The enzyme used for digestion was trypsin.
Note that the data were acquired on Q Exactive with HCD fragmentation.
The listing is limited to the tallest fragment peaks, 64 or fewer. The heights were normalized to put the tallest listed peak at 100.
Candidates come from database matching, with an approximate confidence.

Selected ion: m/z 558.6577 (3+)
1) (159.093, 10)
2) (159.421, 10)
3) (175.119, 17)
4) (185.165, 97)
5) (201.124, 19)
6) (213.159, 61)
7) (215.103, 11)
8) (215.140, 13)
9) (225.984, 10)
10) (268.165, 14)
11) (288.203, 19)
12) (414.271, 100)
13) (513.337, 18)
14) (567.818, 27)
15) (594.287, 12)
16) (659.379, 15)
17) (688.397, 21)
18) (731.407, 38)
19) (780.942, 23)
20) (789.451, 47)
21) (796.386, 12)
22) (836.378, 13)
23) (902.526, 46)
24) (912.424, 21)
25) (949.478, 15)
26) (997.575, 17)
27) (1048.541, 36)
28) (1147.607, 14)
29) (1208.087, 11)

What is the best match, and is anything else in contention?
IVDVLHEQNIVPGIK
Probability correct: 0.99
Other possibilities: n/a

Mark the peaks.
185.17 a2
213.16 b2
215.10 int. VD
268.17 int. PGI
414.27 y4
513.34 y5
567.82 y10(2+)
731.41 y13(2+)
780.94 y14(2+)
997.58 y9
1048.54 b9

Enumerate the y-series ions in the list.
y4, y5, y9, y10, y13 and y14.

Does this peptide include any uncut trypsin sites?
None were missed.